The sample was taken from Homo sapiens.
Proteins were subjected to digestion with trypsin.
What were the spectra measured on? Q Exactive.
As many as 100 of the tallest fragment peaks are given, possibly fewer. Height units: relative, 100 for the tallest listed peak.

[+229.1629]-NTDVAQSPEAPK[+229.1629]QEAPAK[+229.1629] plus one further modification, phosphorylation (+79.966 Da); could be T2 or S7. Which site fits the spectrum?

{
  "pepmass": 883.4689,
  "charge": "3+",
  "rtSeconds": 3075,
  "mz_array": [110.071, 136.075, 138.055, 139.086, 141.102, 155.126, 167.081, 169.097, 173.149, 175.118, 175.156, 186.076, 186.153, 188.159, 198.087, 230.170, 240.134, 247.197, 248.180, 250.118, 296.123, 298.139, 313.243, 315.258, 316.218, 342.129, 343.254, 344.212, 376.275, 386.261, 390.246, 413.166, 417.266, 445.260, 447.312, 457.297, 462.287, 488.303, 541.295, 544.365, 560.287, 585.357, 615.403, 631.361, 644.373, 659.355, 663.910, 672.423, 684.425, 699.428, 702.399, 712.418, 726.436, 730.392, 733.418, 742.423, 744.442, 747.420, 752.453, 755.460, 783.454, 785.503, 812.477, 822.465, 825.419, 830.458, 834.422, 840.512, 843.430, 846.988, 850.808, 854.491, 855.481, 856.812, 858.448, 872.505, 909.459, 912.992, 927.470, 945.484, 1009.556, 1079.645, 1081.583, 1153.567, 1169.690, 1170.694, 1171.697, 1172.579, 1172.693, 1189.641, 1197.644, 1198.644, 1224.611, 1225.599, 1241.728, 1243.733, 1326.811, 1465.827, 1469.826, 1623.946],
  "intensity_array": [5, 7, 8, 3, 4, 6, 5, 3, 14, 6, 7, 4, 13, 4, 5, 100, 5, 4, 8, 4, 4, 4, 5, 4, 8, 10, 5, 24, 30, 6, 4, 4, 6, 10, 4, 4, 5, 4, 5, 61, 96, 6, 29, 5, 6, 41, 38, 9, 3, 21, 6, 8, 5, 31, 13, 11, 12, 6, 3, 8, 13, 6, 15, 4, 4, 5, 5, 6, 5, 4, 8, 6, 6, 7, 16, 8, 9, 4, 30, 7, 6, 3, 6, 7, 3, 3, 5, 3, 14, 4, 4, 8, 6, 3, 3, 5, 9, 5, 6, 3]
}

The peptide is [+229.1629]-NTDVAQS[+79.9663]PEAPK[+229.1629]QEAPAK[+229.1629], with the modification on S7. What is seen for b3 at 560.287, b4 at 659.355 and b5 at 730.392 fits S7 and does not fit T2.

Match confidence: very strong
Annotated peaks: 141.102 [internal-AP-CO] | 169.097 [internal-AP] | 230.170 [cleaved tag] | 240.134 [internal-APA] | 298.139 [internal-PEA] | 316.218 [a1] | 344.212 [b1] | 376.275 [y1] | 417.266 [a2] | 445.260 [b2] | 447.312 [y2] | 544.365 [y3] | 560.287 [b3] | 615.403 [y4] | 631.361 [a4] | 659.355 [b4] | 663.910 [y8++] | 699.428 [y9++] | 702.399 [a5] | 712.418 [internal-PK[+229.1629]QE] | 726.436 [y5-H2O] | 730.392 [b5] | 744.442 [y5] | 752.453 [internal-PEAPK[+229.1629]] | 783.454 [internal-PK[+229.1629]QEA] | 812.477 [y11++] | 830.458 [a6] | 846.988 [y12-H3PO4++] | 850.808 [prec-H3PO4+++] | 854.491 [y6-H2O] | 855.481 [y6-NH3] | 858.448 [b6] | 872.505 [y6] | 927.470 [b7-H3PO4] | 1153.567 [b9-H3PO4] | 1224.611 [b10-H3PO4] | 1326.811 [y8] | 1623.946 [y11]